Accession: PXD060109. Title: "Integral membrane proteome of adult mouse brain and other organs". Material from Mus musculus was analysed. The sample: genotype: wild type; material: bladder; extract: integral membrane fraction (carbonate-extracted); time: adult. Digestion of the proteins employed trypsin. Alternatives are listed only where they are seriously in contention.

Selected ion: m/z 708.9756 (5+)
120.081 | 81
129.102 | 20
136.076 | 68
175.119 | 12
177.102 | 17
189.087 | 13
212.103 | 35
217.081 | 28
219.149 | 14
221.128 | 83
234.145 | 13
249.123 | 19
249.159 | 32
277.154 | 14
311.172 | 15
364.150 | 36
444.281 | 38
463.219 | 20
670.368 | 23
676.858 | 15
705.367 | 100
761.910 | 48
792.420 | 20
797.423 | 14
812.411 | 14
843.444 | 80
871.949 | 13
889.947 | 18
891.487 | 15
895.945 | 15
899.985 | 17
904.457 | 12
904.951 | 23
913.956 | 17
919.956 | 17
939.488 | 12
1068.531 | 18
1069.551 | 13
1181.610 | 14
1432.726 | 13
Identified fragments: 234.145 y2, 444.281 y4, 676.858 y12++, 705.367 y13++, 761.910 y14++, 843.444 y15++, 899.985 y16++, 217.081 b2, 364.150 b3, 463.219 b4, 1432.726 b12, 871.949 b15++, 129.102 y1-H2O, 189.087 a2, 212.103 PN internal, 249.159 IY-CO internal, 277.154 IY internal, 311.172 PNV internal, 120.081 F immonium, 136.076 Y immonium
Candidate: TDFVLEFPRPVMPNVIYIGGINC(+71.04)HQGKPLSK (unlikely)